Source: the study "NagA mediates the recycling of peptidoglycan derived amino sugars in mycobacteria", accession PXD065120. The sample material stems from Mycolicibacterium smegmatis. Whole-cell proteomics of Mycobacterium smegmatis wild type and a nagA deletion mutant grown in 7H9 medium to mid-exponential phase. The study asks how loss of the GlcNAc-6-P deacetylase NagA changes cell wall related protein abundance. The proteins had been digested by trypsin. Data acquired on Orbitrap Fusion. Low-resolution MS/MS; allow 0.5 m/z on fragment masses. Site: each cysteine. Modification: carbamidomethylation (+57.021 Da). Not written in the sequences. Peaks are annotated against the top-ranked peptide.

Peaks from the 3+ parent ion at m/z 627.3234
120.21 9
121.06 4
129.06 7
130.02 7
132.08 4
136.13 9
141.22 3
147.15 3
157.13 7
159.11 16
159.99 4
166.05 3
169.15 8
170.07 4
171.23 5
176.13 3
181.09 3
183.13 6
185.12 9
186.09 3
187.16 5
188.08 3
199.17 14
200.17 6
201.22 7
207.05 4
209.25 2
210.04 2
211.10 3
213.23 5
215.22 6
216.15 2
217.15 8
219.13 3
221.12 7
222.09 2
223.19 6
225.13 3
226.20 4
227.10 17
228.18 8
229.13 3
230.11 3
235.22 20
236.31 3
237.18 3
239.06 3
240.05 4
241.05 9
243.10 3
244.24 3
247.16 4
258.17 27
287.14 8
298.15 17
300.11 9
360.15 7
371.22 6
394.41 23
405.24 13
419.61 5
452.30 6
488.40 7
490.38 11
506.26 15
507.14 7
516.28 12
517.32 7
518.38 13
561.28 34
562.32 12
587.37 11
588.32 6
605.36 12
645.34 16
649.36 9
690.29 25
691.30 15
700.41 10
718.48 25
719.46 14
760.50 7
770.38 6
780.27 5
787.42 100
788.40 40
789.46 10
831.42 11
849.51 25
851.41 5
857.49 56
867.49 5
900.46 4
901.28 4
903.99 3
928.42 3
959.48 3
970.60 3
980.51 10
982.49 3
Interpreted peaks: {"787.42": "y6", "788.40": "y6 isotope", "561.28": "y4", "690.29": "y5", "849.51": "b8", "718.48": "b7", "394.41": "y6^2+", "298.15": "b3", "159.11": "Imm-W", "506.26": "b5", "719.46": "b7 isotope", "562.32": "y4 isotope", "516.28": "y8^2+", "605.36": "b6", "831.42": "b8-H2O or y14-H2O^2+", "490.38": "y3", "700.41": "b7-H2O", "980.51": "b9", "287.14": "y2-NH3", "201.22": "b2", "507.14": "b5 isotope", "157.13": "y1-H2O", "770.38": "y6-NH3", "183.13": "b2-H2O", "900.46": "y7"}
Putative IDs: {"SLPHAVLMMIPEAWER": "secure"}
Calculated mass: 1878.9484 Da | Error: -0.0 ppm | Intensity explained: 47% | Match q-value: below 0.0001 | Precursor neutral mass: 1878.948 Da | Stretches of unproven order: S1-L2, H4-A5, W14-R16